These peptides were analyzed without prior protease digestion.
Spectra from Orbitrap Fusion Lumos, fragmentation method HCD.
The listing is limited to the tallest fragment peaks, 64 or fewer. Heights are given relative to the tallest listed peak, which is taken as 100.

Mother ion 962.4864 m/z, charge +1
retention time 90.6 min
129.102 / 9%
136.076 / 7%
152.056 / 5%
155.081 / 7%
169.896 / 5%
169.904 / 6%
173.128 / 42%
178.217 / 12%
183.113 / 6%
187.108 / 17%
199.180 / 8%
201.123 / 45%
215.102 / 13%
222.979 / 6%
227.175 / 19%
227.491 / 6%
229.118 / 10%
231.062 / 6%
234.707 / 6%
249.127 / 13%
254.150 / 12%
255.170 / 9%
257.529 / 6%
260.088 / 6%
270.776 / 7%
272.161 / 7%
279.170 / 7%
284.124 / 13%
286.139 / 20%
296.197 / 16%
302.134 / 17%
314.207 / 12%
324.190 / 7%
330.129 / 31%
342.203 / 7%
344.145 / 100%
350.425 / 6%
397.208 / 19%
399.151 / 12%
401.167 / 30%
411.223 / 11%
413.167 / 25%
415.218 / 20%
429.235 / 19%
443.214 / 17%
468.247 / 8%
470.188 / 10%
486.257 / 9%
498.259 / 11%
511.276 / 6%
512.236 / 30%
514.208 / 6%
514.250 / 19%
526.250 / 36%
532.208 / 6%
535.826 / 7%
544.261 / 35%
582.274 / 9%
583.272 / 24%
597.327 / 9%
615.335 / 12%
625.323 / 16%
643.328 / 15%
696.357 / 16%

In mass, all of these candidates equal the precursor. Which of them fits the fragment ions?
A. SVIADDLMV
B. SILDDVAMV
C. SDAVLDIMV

Candidate B: SILDDVAMV. Count of matched b and y ions: 3 for A, 6 for B and 2 for C.

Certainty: almost certain
What each peak is: a_2 = 173.13, b_2 = 201.12, y_2 = 249.13, internal-DVA = 286.14, b_3 = 314.21, internal-DDV = 330.13, internal-ILD = 342.20, internal-LDD = 344.15, internal-DDVA = 401.17, b_4-H2O = 411.22, b_4 = 429.24, internal-LDDV = 443.21, b_5-H2O = 526.25, b_5 = 544.26, a_6 = 615.34, b_6-H2O = 625.32, b_6 = 643.33, b_7-H2O = 696.36